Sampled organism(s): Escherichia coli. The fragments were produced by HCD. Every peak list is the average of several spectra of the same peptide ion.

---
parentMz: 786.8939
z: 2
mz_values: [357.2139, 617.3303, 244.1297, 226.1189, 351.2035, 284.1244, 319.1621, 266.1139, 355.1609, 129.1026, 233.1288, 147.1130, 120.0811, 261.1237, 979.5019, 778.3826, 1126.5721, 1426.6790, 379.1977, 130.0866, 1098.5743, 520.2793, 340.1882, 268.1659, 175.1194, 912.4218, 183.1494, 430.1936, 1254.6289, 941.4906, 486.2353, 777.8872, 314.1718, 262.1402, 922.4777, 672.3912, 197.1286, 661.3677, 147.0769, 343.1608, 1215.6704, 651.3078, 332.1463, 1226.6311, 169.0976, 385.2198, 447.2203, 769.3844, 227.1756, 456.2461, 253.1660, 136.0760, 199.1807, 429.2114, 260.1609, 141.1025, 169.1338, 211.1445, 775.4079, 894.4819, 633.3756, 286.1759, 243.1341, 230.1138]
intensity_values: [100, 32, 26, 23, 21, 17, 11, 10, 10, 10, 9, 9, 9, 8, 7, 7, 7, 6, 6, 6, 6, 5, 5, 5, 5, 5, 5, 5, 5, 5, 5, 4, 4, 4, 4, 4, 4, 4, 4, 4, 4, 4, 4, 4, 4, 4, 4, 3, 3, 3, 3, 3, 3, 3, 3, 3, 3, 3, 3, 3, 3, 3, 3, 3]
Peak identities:
ion	m/z
y2-H2O	244.1297
y3	319.1621
y1-H2O	129.1026
y1	147.1130
imm F	120.0811
b9	979.5019
p-NH3++	778.3826
b10	1126.5721
b13	1426.6790
y1-NH3	130.0866
a10	1098.5743
y9	912.4218
y4-NH3	430.1936
b11	1254.6289
p-H2O++	777.8872
y2	262.1402
b8	922.4777
b5	661.3677
y6	651.3078
a11	1226.6311
b3	385.2198
y4	447.2203
b2-NH3	253.1660
imm Y	136.0760
y4-H2O	429.2114
b7	775.4079
a8	894.4819
a5	633.3756
Matches:
1. LRDYLGGFGFQGDK	99%
Mods: none
Calculated monoisotopic mass: 1571.7732 Da
Matched intensity: 33%
From protein: Probable ATP-binding protein YheS (yheS, P63389)
Position in protein: 410-423
Species: Escherichia coli